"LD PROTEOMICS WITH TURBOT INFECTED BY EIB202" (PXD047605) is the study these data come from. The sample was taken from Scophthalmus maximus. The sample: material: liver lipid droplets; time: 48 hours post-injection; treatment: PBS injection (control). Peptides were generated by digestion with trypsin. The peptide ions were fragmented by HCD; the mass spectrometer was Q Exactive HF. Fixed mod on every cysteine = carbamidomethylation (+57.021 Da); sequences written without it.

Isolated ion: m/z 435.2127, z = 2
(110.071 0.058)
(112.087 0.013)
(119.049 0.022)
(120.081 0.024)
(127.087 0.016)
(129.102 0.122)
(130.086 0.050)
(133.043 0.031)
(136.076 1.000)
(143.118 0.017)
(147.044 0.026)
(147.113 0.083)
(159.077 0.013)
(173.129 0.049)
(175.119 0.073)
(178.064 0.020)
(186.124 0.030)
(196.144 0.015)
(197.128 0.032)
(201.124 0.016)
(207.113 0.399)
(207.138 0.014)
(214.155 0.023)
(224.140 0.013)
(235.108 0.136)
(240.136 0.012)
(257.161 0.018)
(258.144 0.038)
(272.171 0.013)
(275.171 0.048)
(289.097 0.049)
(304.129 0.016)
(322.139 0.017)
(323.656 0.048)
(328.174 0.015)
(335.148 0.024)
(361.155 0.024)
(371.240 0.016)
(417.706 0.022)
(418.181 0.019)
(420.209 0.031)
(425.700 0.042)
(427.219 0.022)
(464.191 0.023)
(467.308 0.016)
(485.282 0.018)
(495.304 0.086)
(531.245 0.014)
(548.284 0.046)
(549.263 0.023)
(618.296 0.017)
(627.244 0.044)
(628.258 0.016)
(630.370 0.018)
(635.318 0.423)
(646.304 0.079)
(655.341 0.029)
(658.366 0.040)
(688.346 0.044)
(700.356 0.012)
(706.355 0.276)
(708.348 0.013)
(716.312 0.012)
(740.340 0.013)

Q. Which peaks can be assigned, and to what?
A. 147.11 [y1 +K]; 275.17 [y2 +Q]; 548.28 [y4 +IC]; 635.32 [y5 +S]; 706.36 [y6 +A]; 235.11 [b2 +YA]; 322.14 [b3 +S]; 129.10 [y1-H2O]; 130.09 [y1-NH3]; 257.16 [y2-H2O]; 258.14 [y2-NH3]; 618.30 [y5-NH3]; 688.35 [y6-H2O]; 304.13 [b3-H2O]; 207.11 [a2]; 159.08 [AS internal]; 173.13 [SI-CO internal]; 201.12 [SI internal]; 289.10 [CQ internal]; 361.16 [SIC internal]; 133.04 [Imm-C(cam)]; 136.08 [Imm-Y]

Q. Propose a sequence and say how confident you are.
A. YASICQK, probability 99%